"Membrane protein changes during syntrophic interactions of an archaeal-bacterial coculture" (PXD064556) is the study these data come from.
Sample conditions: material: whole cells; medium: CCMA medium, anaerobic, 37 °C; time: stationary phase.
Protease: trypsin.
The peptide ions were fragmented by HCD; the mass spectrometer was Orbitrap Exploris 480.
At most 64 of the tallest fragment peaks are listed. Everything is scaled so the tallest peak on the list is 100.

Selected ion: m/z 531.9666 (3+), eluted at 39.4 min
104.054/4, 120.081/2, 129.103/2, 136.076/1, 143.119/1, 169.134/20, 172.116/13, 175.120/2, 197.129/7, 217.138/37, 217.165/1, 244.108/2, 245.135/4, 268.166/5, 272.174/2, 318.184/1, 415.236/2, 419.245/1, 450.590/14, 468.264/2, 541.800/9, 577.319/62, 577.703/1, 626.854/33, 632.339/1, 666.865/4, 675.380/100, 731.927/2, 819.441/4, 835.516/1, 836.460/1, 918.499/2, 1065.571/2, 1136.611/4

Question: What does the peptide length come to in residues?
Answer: Length: 13 residues.

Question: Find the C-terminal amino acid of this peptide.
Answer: Arginine, i.e. R.

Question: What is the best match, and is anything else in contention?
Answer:
1) MIPVAFVFNRFPR (99%)

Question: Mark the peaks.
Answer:
| m/z | ion |
|---|---|
| 104.054 | imm. M |
| 120.081 | imm. F |
| 169.134 | int(PV-CO) |
| 175.120 | y1 |
| 197.129 | int(PV) |
| 217.138 | a2 |
| 245.135 | b2 |
| 268.166 | int(PVA) |
| 272.174 | y2 |
| 318.184 | int(VAF) |
| 415.236 | int(PVAF) |
| 419.245 | y3 |
| 450.590 | y11(3+) |
| 468.264 | y7(2+) |
| 541.800 | y8(2+) |
| 577.319 | y9(2+) |
| 626.854 | y10(2+) |
| 666.865 | y11-NH3(2+) |
| 675.380 | y11(2+) |
| 731.927 | y12(2+) |
| 819.441 | y6-NH3 |
| 836.460 | y6 |
| 918.499 | y7-NH3 |
| 1065.571 | y8-NH3 |
| 1136.611 | y9-NH3 |